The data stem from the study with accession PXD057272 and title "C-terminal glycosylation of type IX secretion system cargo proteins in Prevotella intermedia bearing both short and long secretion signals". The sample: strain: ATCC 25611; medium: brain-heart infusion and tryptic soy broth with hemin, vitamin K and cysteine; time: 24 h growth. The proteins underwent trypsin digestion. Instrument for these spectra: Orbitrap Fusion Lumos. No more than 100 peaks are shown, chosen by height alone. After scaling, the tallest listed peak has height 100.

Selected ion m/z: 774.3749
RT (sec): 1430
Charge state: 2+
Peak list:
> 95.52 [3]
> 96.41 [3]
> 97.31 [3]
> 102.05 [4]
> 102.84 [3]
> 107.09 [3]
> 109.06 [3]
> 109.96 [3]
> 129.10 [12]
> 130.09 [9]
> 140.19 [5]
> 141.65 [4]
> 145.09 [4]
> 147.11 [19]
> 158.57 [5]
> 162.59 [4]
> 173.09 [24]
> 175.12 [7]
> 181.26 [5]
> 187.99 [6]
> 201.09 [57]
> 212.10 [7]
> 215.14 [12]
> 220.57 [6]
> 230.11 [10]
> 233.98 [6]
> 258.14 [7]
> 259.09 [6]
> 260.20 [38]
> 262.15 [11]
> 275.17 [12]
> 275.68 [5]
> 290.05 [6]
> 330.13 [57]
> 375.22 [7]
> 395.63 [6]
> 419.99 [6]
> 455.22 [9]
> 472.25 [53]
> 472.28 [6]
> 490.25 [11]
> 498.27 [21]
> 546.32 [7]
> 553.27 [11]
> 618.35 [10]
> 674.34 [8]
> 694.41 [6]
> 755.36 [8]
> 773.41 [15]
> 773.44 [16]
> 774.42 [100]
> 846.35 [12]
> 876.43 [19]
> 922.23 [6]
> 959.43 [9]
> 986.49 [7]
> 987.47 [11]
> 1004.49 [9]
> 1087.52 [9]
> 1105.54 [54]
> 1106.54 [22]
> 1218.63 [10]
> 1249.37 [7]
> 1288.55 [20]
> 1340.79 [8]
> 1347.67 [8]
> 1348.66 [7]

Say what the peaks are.
y1 +K: 147.11
y2 +L: 260.20
y3 +D: 375.22
y4 +D: 490.25
y5 +K: 618.35
y7 +EE: 876.43
y8 +Q: 1004.49
y9 +T: 1105.54
y9++: 553.27
y10 +I: 1218.63
y11 +E: 1347.67
y11++: 674.34
b2 +AE: 201.09
b3 +E: 330.13
b11: 1288.55
y1-H2O: 129.10
y1-NH3: 130.09
y8-H2O: 986.49
y8-NH3: 987.47
y9-H2O: 1087.52
a2: 173.09
internal TQ-H2O: 212.10
internal IT: 215.14
internal TQ: 230.11
internal EK: 258.14
internal EE: 259.09
immonium E: 102.05
y9 M+1: 1106.54
y11 M+1: 1348.66

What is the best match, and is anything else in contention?
1. AEEITQEEKDDLK, probability 99%

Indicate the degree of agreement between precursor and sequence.
Theoretical m/z 774.3754; mass error -0.6 ppm.